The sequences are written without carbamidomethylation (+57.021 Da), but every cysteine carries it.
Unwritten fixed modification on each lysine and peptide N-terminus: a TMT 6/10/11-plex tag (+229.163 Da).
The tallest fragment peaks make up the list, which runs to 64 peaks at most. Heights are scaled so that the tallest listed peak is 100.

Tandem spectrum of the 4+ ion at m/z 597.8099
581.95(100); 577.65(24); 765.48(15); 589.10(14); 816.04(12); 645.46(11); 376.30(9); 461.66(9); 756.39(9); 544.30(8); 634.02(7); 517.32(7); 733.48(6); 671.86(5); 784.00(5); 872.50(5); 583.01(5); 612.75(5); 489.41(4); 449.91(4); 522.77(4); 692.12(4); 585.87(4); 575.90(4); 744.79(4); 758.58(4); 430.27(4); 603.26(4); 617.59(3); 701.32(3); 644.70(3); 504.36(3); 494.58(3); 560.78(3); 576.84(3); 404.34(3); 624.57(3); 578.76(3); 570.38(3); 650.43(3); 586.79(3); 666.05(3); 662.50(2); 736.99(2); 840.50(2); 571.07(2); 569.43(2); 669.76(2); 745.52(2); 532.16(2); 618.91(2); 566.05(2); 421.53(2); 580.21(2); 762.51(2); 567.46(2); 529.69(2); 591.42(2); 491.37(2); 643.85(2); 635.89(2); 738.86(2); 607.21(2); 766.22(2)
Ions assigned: none made
Putative peptide: no reliable match
Precursor neutral mass: 2387.210 Da

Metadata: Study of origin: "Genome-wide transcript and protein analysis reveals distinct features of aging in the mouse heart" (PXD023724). organism=Mus musculus. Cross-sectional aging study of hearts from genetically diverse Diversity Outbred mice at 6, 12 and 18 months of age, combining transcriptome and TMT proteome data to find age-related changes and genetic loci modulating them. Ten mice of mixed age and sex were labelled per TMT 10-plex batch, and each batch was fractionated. Whole hearts lysed in SDS buffer, reduced/alkylated, methanol/chloroform precipitated, Lys-C/trypsin digested, TMT 10-plex labelled, basic reversed-phase fractionated into 24 fractions, LC-MS/MS on Orbitrap Fusion. Sample details: strain: Diversity Outbred; material: heart; mixed in run: 10 mice of ages 6, 12 and 18 months, both sexes. The peptides come from proteins digested with trypsin. Instrument: Orbitrap Fusion, CID. Low-resolution MS/MS; allow 0.5 m/z on fragment masses.